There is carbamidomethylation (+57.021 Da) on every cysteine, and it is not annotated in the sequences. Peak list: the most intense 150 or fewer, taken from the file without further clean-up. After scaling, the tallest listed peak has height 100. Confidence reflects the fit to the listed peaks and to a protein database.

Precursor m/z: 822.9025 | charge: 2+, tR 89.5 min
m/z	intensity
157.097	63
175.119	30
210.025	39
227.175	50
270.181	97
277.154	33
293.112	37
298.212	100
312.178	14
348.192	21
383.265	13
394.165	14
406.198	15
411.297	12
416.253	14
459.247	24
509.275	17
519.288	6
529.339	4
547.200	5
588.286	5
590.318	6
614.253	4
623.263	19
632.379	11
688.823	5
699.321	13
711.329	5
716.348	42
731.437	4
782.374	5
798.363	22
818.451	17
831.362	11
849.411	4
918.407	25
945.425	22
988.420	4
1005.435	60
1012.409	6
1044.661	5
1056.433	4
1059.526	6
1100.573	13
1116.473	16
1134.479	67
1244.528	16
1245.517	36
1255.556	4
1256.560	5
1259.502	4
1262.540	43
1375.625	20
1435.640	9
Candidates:
* [+43.0058]-ILLQESSDQEFHR	90%
Modified residues: carbamylation on the N-terminus
Elemental formula: C70H109N21O25
Theoretical neutral mass: 1643.7903 Da
Explained intensity: 57%
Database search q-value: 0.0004
Neutral mass: 1643.790 Da
Order not shown by the fragments: S7-D8
What each peak is:
  157.097 b1
  175.119 y1
  227.175 LL internal
  270.181 b2
  312.178 y2
  383.265 b3
  459.247 y3
  588.286 y4
  623.263 y10-NH3++
  699.321 y5-NH3
  716.348 y5
  918.407 y7
  988.420 y8-NH3
  1005.435 y8
  1116.473 y9-H2O
  1134.479 y9
  1244.528 y10-H2O
  1245.517 y10-NH3
  1262.540 y10
  1375.625 y11

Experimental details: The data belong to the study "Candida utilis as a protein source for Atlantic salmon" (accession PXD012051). The sample was obtained from Salmo salar. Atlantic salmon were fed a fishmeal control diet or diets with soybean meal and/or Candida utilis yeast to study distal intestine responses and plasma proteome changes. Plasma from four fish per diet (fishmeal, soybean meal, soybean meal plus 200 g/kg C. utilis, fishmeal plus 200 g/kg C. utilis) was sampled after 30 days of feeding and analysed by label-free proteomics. Experimental condition: material: blood plasma. Cleaved with trypsin. MS/MS acquired on Q Exactive.